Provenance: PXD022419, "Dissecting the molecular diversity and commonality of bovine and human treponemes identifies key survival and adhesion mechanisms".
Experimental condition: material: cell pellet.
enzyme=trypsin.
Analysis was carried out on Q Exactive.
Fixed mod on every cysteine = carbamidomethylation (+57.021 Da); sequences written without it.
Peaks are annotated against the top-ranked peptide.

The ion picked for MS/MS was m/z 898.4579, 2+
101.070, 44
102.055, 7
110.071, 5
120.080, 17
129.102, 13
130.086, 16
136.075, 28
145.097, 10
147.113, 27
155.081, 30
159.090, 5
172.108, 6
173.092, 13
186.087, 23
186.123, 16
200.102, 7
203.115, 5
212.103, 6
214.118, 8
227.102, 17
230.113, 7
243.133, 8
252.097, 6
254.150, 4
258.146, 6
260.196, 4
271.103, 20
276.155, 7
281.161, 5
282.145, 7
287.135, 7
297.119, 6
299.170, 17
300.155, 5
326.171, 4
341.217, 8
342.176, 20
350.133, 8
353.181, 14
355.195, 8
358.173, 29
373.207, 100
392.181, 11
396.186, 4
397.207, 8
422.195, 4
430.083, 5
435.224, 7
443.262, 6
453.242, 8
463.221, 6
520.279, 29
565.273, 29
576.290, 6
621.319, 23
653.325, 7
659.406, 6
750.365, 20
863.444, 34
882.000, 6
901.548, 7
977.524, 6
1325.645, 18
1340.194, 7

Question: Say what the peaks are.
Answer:
* 147.113 = y1
* 276.155 = y2
* 373.207 = y3
* 520.279 = y4
* 621.319 = y5
* 750.365 = y6
* 863.444 = y7
* 1325.645 = y11
* 173.092 = b2
* 358.173 = b4
* 129.102 = y1-H2O
* 130.086 = y1-NH3
* 258.146 = y2-H2O
* 355.195 = y3-H2O
* 155.081 = b2-H2O
* 453.242 = b5-H2O
* 145.097 = a2
* 186.087 = QG internal
* 212.103 = TQ-H2O internal
* 227.102 = PE internal
* 230.113 = TQ internal
* 243.133 = IE internal
* 287.135 = TQG internal
* 299.170 = QGL internal
* 300.155 = LAD internal
* 350.133 = ADY internal
* 392.181 = DYI internal
* 463.221 = LADY internal
* 101.070 = imm. Q
* 102.055 = imm. E
* 120.080 = imm. F
* 136.075 = imm. Y

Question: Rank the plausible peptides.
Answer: ATQGLADYIIETFPEK (fairly confident)